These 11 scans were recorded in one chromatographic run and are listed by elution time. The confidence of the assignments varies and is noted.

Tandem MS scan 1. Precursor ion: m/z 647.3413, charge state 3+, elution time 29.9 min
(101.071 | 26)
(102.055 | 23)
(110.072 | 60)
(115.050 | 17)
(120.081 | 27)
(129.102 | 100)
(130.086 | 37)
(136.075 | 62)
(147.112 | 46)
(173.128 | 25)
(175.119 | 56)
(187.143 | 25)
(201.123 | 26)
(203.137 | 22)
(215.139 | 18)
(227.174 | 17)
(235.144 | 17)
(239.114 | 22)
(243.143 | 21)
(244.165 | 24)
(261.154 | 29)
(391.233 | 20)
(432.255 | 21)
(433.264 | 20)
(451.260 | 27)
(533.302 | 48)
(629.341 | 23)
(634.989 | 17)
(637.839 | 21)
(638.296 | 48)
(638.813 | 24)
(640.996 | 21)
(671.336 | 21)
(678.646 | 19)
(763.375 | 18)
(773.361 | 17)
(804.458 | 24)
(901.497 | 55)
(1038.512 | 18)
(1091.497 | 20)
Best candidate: K[GG]NQIHDTSPGTLTGSIR via the M+1 peak [85%]
Chemical formula: C80H135N27O29
Calculated mass: 1937.9919 Da
Bonds covered: 6 of 16
Stretches of unproven order: K1-I4, H5-S8, G10-L12, G14-I16
Peak identities:
175.119: y1
432.255: y4
533.302: y5
804.458: y8
901.497: y9
451.260: y9^2
671.336: y13^2
1038.512: b8
638.296: b11-H2O^2
640.996: prec-H2O^3
101.071: imm Q
110.072: imm H

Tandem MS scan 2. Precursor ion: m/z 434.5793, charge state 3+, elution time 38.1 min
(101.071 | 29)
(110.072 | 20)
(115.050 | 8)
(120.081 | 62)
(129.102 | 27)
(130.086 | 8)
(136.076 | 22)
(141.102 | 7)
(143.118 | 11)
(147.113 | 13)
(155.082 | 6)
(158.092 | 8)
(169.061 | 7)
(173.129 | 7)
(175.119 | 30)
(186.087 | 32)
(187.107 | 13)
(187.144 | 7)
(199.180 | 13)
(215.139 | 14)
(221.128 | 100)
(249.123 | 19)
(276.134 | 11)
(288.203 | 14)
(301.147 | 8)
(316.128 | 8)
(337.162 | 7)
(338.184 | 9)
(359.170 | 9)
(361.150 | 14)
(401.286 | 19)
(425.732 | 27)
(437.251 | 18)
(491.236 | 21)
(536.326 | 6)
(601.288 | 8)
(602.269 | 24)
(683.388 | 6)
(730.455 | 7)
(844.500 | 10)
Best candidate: LEDVNSK[GG]LLR via the M+1 peak [90%]
Chemical formula: C55H97N17O19
Calculated mass: 1299.7147 Da
Bonds covered: 5 of 9
Stretches of unproven order: L1-V4, S6-K7
Peak identities:
175.119: y1
288.203: y2
401.286: y3
730.455: y5
844.500: y6
158.092: y1-NH3
215.139: a2

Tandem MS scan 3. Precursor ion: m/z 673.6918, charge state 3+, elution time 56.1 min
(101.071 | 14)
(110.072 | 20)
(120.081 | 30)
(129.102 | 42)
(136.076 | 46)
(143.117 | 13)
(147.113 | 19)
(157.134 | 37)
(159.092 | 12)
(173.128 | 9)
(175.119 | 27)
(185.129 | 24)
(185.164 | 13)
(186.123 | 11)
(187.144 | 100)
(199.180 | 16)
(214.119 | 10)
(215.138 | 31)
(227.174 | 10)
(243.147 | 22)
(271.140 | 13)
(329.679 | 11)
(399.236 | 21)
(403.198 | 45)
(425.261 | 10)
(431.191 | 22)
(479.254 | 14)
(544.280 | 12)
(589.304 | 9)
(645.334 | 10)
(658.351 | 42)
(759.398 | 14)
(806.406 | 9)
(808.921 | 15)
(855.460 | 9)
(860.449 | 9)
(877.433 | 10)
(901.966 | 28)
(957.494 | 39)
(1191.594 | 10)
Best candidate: AITGEK[GG]IYAPTTPSIGER via the M+1 peak [90%]
Chemical formula: C88H144N24O30
Calculated mass: 2017.0480 Da
Bonds covered: 7 of 17
Stretches of unproven order: A1-I2, T3-I7, Y8-A9, P13-E17
Peak identities:
175.119: y1
658.351: y6
329.679: y6^2
759.398: y7
860.449: y8
957.494: y9
479.254: y9^2
1191.594: y11
185.129: b2
544.280: y5-NH3
157.134: a2
136.076: imm Y

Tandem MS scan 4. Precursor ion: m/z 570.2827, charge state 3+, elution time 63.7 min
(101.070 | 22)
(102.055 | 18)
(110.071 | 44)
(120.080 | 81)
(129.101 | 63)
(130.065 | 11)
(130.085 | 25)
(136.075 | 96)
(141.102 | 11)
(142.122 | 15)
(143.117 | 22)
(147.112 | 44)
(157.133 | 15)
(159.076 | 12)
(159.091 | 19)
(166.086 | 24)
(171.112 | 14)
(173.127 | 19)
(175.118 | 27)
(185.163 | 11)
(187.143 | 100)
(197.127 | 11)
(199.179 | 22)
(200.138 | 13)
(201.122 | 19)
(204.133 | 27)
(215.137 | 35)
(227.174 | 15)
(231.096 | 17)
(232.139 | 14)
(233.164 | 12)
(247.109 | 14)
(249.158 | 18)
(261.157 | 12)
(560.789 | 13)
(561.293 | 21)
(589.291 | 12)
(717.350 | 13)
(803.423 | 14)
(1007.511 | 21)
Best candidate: LTEEDLGFK[GG]DLEGK via the M+1 peak [90%]
Chemical formula: C74H118N18O28
Calculated mass: 1706.8363 Da
Bonds covered: 5 of 13
Stretches of unproven order: L1-T2, E3-L6, G7-F8, K9-E12
Peak identities:
147.112: y1
204.133: y2
803.423: y6
1007.511: y8
215.137: b2
129.101: y1-H2O
130.085: y1-NH3
197.127: b2-H2O
187.143: a2
102.055: imm E
120.080: imm F

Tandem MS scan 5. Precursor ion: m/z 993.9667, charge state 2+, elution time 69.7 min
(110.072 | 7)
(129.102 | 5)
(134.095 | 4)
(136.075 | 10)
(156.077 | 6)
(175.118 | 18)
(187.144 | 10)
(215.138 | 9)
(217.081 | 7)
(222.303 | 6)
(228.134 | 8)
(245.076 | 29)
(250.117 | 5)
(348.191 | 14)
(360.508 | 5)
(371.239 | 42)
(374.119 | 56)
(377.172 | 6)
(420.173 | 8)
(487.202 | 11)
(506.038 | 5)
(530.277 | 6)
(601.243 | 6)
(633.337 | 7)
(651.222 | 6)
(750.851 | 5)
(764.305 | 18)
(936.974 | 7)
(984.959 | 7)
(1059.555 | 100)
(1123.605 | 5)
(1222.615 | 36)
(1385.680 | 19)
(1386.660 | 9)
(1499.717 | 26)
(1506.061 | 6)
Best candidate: DEEINYYPSK[GG]FDPVR via the M+1 peak [99%]
Chemical formula: C89H128N22O30
Calculated mass: 1984.9167 Da
Bonds covered: 9 of 14
Stretches of unproven order: D1-E2, P8-K10, F11-D12, P13-V14
Peak identities:
175.118: y1
371.239: y3
633.337: y5
1059.555: y8
530.277: y8^2
1222.615: y9
1385.680: y10
1499.717: y11
245.076: b2
374.119: b3
487.202: b4
601.243: b5
764.305: b6
217.081: a2
984.959: prec-NH3^2
228.134: int IN
136.075: imm Y

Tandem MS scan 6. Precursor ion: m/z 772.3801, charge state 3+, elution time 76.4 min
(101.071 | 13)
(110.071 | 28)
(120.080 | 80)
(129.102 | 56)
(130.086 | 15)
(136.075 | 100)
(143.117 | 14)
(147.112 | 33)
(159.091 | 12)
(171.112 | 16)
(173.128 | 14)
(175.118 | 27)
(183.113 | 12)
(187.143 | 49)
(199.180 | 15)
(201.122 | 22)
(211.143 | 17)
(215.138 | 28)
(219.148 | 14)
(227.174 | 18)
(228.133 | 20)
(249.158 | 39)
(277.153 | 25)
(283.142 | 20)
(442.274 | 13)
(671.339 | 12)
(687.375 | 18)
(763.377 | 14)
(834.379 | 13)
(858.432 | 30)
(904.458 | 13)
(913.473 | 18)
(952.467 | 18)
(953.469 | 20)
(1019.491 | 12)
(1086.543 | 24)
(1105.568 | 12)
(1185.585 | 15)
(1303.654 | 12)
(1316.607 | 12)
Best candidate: IYASYGGEGIQYVK[GG]FDYVK via the M+1 peak [60%]; else IYASYGGEGIQ[Deamidated]YVK[GG]FDYVK [20%]
A deamidated peptide is hard to tell from a heavier isotope of the unmodified one.
Peak identities under the best match:
147.112: y1
671.339: y5
913.473: y6
1303.654: y9
1019.491: y17^2
277.153: b2
129.102: y1-H2O
130.086: y1-NH3
249.158: a2
101.071: imm Q
120.080: imm F
136.075: imm Y

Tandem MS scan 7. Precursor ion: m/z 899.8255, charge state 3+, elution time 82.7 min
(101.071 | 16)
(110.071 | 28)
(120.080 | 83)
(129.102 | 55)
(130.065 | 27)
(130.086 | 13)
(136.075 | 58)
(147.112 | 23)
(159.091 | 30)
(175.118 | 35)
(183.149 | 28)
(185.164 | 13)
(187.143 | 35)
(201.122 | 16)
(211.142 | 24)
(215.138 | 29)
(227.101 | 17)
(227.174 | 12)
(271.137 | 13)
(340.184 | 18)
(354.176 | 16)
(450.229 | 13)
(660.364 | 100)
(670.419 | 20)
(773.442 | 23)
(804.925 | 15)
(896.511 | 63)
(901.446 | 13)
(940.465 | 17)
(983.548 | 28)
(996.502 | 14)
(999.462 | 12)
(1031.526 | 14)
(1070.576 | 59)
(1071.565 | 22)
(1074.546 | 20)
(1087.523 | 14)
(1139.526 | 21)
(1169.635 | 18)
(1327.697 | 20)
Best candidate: LPEVSLDM[Oxidation]LK[GG]LGTVSSPEPISVVR via the M+1 peak [90%]
Chemical formula: C118H202N30O39S
Calculated mass: 2695.4466 Da
Bonds covered: 9 of 23
Stretches of unproven order: L1-P2, V4-L11, G12-T13, P17-E18, P19-V23
Peak identities:
175.118: y1
670.419: y6
896.511: y8
983.548: y9
1070.576: y10
1169.635: y11
1327.697: y13
211.142: b2
340.184: b3
996.502: b9-H2O
804.925: b14-H2O^2
183.149: a2

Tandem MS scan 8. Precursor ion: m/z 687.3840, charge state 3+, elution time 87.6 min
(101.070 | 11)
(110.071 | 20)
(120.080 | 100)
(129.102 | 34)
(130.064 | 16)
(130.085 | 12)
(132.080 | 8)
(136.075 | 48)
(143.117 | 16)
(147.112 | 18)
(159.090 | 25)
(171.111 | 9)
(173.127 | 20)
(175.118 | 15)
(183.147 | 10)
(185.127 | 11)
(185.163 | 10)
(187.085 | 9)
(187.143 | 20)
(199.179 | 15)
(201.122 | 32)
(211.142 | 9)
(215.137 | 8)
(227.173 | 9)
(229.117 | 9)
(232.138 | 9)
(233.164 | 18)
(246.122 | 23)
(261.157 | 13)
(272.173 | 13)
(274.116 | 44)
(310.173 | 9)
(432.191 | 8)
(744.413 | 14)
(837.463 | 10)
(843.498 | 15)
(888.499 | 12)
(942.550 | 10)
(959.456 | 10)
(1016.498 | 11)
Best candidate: SWLAFAAQK[GG]VVEVNALAK via the M+1 peak [90%]
Chemical formula: C95H151N25O26
Calculated mass: 2058.1262 Da
Bonds covered: 5 of 17
Stretches of unproven order: S1-W2, L3-K9, E12-A17
Peak identities:
147.112: y1
744.413: y7
843.498: y8
942.550: y9
274.116: b2
129.102: y1-H2O
130.085: y1-NH3
201.122: y2-NH3
246.122: a2
185.127: int LA
229.117: int VE
101.070: imm Q
120.080: imm F
159.090: imm W

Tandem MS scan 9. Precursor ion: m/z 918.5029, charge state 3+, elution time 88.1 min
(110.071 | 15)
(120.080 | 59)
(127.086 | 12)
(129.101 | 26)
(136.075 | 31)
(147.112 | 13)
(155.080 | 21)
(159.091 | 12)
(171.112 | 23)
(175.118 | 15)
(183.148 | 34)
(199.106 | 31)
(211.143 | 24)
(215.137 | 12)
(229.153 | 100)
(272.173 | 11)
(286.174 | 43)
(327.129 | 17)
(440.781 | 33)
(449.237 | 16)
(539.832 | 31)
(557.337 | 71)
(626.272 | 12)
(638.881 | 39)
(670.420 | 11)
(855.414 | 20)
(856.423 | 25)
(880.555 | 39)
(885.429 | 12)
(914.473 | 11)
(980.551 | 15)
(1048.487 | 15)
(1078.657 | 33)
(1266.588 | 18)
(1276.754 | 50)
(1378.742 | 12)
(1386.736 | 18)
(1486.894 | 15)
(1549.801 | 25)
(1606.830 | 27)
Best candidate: EGSAIDALGAYFAPIPTPTPIIPAK[GG]K via the M+1 peak [90%]
Chemical formula: C128H202N30O37
Calculated mass: 2751.4847 Da
Bonds covered: 9 of 25
Stretches of unproven order: E1-A10, F12-A13, P14-I15, P16-T17, P18-T19, P20-I21, P23-K25
Peak identities:
147.112: y1
557.337: y4
670.420: y5
880.555: y7
440.781: y7^2
1078.657: y9
539.832: y9^2
1276.754: y11
638.881: y11^2
1486.894: y13
885.429: b10
1048.487: b11
1266.588: b13
129.101: y1-H2O
327.129: b4-H2O
626.272: b7-H2O
171.112: int LG
183.148: int PI-CO
199.106: int PT
211.143: int PI
120.080: imm F
136.075: imm Y

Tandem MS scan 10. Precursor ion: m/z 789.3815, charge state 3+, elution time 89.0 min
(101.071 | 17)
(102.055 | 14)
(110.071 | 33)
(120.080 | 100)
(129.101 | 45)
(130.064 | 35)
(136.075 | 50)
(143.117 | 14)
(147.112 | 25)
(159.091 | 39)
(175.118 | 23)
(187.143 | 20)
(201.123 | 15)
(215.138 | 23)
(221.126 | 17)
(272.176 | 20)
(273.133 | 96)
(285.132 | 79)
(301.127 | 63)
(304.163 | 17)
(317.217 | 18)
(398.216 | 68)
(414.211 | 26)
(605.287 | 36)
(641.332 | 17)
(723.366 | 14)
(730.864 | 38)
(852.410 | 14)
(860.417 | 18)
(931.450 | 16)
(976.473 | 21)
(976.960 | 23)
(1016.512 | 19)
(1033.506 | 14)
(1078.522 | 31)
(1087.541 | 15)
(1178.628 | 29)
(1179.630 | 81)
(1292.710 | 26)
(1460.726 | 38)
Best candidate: NWITFN[Deamidated]EPWVFAHAGYDLGK [30%]; else NWITFNEPWVFAHAGYDLGK via the M+1 peak [30%]
A deamidated peptide is hard to tell from a heavier isotope of the unmodified one.
Peak identities under the best match:
147.112: y1
317.217: y3
723.366: y7
860.417: y8
931.450: y9
1078.522: y10
1460.726: y13
730.864: y13^2
976.960: y17^2
1033.506: y18^2
301.127: b2
414.211: b3
129.101: y1-H2O
273.133: a2
187.143: int IT-CO
215.138: int IT
102.055: imm E
110.071: imm H
120.080: imm F
136.075: imm Y
159.091: imm W

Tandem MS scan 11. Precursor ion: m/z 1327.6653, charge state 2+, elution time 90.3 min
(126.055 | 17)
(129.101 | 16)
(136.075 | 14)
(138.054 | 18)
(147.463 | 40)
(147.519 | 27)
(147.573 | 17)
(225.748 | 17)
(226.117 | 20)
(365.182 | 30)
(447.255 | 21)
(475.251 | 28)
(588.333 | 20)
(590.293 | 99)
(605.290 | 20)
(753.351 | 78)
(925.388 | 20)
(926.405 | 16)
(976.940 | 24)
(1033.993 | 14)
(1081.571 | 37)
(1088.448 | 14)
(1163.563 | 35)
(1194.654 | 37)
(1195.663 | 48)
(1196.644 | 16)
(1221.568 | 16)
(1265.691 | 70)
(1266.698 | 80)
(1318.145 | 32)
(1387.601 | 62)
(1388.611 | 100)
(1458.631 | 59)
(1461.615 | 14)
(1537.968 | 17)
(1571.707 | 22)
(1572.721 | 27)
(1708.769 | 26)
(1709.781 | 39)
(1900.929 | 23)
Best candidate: VLDFILGWHLAPTTYGDYPQSMK via the M+2 peak [90%]
Chemical formula: C125H182N28O34S
Calculated mass: 2651.3094 Da
Bonds covered: 9 of 22
Stretches of unproven order: V1-F4, L6-W8, P12-D17, P19-Q20, S21-K23
Peak identities:
365.182: y3
590.293: y5
753.351: y6
1387.601: y12
1458.631: y13
1708.769: y15
475.251: b4
588.333: b5
1081.571: b9
1194.654: b10
1265.691: b11
129.101: y1-H2O
447.255: a4
1318.145: prec-NH3^2
226.117: int PQ
136.075: imm Y
1195.663: b10 iso1
1266.698: b11 iso1
1388.611: y12 iso1
1709.781: y15 iso1

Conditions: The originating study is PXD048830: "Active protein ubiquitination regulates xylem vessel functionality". organism=Arabidopsis thaliana. Arabidopsis seedlings carrying inducible VND7-VP16-GR, vector control, and seiv6 or seiv9 suppressor mutants were treated with dexamethasone or DMSO for 6 h. Ubiquitinated peptides were enriched and profiled to see how VND7 induction changes ubiquitination and how seiv mutations disturb it. Sample conditions: material: seedling; treatment: dexamethasone (DEX); dose: 10 uM; time: 6 h; medium: Murashige and Skoog medium; extract: ubiquitin remnant (K-ε-GG) peptide immunoprecipitation. enzyme=trypsin. Fragmentation by HCD; spectra measured on Q Exactive Plus.